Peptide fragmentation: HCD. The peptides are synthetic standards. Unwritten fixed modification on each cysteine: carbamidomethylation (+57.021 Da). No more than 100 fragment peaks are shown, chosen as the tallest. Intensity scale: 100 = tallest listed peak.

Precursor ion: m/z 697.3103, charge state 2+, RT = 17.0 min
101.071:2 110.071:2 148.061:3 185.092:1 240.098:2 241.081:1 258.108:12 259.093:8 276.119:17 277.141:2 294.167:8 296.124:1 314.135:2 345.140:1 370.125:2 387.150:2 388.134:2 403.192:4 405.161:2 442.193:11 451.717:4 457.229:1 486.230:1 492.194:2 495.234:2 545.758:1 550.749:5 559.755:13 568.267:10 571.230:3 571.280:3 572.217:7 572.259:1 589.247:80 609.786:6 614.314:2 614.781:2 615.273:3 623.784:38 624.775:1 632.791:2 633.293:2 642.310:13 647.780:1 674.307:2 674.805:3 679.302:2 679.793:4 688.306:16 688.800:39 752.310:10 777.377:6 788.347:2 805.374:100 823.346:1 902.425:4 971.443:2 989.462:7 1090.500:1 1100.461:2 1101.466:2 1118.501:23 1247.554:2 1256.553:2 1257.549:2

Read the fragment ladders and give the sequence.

In neutral form, the 2+ precursor at m/z 697.3103 has a mass of 1392.606 Da.

The y series goes from the C-terminus, and its starting value is water plus a proton (19.018):
y1 148.061: +129.043 = E
y2 276.119: +128.058 = Q
y3 405.161: +129.042 = E
y4 492.194: +87.033 = S
y5 589.247: +97.053 = P
y6 752.310: +163.063 = Y
y7 823.346: +71.036 = A
y9 1100.461: +277.115 = a gap, perhaps N + Y
y10 1256.553: +156.092 = R
The last y ion falls 137.06 short of MH+, which corresponds to H

Start at 1.007 (a proton) and follow the b series from the N-terminus:
b2 294.167: +293.160 = a gap, perhaps H + R
b3 457.229: +163.062 = Y
b5 642.310: +185.081 = a gap, perhaps A + N, or G + Q
b6 805.374: +163.064 = Y
b7 902.425: +97.051 = P
b8 989.462: +87.037 = S
b9 1118.501: +129.039 = E
Between the last b ion and the whole peptide (MH+ - H2O): 257.10 = a gap, perhaps A + W, or C(+57.02) + P, or E + Q

The complement of y 823.346 lies 114.05 from b 457.229: N

HRYNAYPSEQE, calculated mass 1392.606 Da, is the peptide that was matched.

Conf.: secure, 99%
Matched peaks: 148.061 [y1]; 276.119 [y2]; 405.161 [y3]; 492.194 [y4]; 589.247 [y5]; 752.310 [y6]; 823.346 [y7]; 1100.461 [y9]; 1256.553 [y10]; 294.167 [b2]; 457.229 [b3]; 642.310 [b5]; 805.374 [b6]; 403.192 [b6++]; 902.425 [b7]; 451.717 [b7++]; 989.462 [b8]; 495.234 [b8++]; 1118.501 [b9]; 559.755 [b9++]; 623.784 [b10++]; 258.108 [y2-H2O]; 259.093 [y2-NH3]; 387.150 [y3-H2O]; 388.134 [y3-NH3]; 572.217 [y5-NH3]; 277.141 [b2-NH3]; 788.347 [b6-NH3]; 971.443 [b8-H2O]; 486.230 [b8-H2O++]; 1101.466 [b9-NH3]; 550.749 [b9-H2O++]; 614.781 [b10-H2O++]; 615.273 [b10-NH3++]; 614.314 [a5]; 777.377 [a6]; 1090.500 [a9]; 688.306 [precursor-H2O++]; 688.800 [precursor-NH3++]; 185.092 [int(PS)]; 296.124 [int(PSE-H2O)]; 314.135 [int(PSE)]; 345.140 [int(SEQ)]; 442.193 [int(PSEQ)]; 101.071 [imm. Q]; 110.071 [imm. H]; 1257.549 [y10 isotope]